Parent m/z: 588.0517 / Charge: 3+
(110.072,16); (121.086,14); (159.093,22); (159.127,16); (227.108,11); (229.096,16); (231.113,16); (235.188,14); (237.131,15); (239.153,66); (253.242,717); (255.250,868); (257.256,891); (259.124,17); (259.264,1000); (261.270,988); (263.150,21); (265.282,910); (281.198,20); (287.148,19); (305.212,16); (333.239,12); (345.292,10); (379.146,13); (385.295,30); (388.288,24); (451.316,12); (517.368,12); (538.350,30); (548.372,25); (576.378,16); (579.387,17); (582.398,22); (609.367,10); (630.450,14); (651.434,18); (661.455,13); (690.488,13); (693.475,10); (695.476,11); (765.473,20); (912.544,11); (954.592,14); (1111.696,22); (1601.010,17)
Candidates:
  [TMTpro]-K[TMTpro]LFNLSK[TMTpro] (0.90)
Modifications: a TMTpro tag on the N-terminus, a TMTpro tag on K1 and a TMTpro tag on K7
Formula: C64[13C]21H143N13[15N]6O19
Mass error: -0.1 ppm
Bonds covered: 5 of 6
Fragment annotation: {"451.316": "y1", "538.350": "y2", "651.434": "y3", "765.473": "y4", "912.544": "y5", "1111.696": "b4", "305.212": "intact tag"}

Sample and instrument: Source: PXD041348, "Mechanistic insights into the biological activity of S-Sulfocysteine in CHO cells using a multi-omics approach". Species of origin: Cricetulus griseus. Sample conditions: run type: fraction series; strain: CHO-K1 GS; material: cells; extract: tryptic peptides, high pH reversed-phase fraction; fraction: fraction 4. The digestion used trypsin. Recorded on timsTOF Pro.